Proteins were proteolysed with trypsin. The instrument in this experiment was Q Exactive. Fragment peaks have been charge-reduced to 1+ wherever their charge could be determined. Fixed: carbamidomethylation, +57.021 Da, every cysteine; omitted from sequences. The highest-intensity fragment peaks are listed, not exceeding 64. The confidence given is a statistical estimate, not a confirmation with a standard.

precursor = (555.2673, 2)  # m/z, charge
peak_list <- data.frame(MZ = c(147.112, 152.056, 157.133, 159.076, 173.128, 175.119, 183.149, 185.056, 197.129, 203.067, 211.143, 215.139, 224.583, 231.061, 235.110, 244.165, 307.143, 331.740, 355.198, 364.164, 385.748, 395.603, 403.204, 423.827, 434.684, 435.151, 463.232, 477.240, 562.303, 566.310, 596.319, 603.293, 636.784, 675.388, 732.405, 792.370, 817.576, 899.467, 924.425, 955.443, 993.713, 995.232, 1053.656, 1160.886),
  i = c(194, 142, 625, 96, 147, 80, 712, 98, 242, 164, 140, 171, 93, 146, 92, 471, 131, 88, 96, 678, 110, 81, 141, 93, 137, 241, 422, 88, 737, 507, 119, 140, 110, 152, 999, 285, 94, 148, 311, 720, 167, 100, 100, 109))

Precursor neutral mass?
Multiplying (m/z − 1.00728) by 2 gives a neutral mass of 1108.520 Da.

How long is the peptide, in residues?
Length: 10 residues.

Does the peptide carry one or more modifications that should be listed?
None to report.

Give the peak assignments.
{"y1": 147.112, "a2": 203.067, "b2": 231.061, "y2": 307.143, "y3": 364.164, "b4": 435.151, "y4": 463.232, "y5": 562.303, "y6": 675.388, "y7": 732.405}

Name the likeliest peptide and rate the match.
1. DDFGIVVGCK [99%]

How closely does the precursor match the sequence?
Since the calculated m/z is 555.2684, the error works out to -2.0 ppm.